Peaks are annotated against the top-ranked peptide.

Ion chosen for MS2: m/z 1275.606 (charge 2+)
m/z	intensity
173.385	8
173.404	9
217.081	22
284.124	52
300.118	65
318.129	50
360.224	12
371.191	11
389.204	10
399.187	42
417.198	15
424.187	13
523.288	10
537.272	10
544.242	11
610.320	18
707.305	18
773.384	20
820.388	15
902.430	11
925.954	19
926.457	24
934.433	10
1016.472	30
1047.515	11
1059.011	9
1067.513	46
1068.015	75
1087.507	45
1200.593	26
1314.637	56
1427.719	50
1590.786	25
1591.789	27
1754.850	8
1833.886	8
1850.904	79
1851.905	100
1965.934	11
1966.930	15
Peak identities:
| m/z | ion |
|---|---|
| 1851.905 | y15 13C |
| 1850.904 | y15 |
| 1068.015 | y18++ 13C |
| 300.118 | b3-H2O |
| 1314.637 | y11 |
| 284.124 | internal-PAD |
| 318.129 | b3 |
| 1427.719 | y12 |
| 1067.513 | y18++ |
| 1087.507 | y9 |
| 399.187 | b4-H2O |
| 1016.472 | y8 |
| 1591.789 | y13 13C |
| 1200.593 | y10 |
| 1590.786 | y13 |
| 926.457 | y15++ 13C |
| 217.081 | b2 |
| 773.384 | y6 |
| 925.954 | y15++ |
| 707.305 | internal-PADPYY |
| 610.320 | y5 |
| 417.198 | b4 |
| 1966.930 | y16 13C |
| 424.187 | internal-PYY |
| 360.224 | y3 |
| 1965.934 | y16 |
| 902.430 | y7 |
| 544.242 | internal-PADPY |
| 389.204 | a4 |
| 523.288 | y4 |
| 537.272 | internal-PYYL |
| 1833.886 | y15-NH3 |
Possible identities:
- TDTVPADPYYLNLANEYSYNVK - 0.99
Modified residues: none
Formula: C116H168N26O39
Intensity explained: 92%
Backbone bonds with an ion: 16 of 21
Protein: Heme-binding protein A (hbpA, A0A0D8FTQ9)
Residues: 325-346
Organism: Ferrimicrobium acidiphilum
Measured neutral mass: 2549.197 Da
Peptide ends: one end was not made by the enzyme
Order not shown by the fragments: T1-D2, P5-A6, P8-Y9, N20-K22

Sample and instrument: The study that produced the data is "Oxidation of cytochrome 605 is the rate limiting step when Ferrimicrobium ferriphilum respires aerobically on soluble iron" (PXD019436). The specimen is from Ferrimicrobium acidiphilum DSM 19497. Sample conditions: run type: fraction series; strain: DSM 19497; material: cells; fraction: basic reverse phase fraction 10. Protease for the digest: trypsin. Instrument: Orbitrap Fusion, HCD.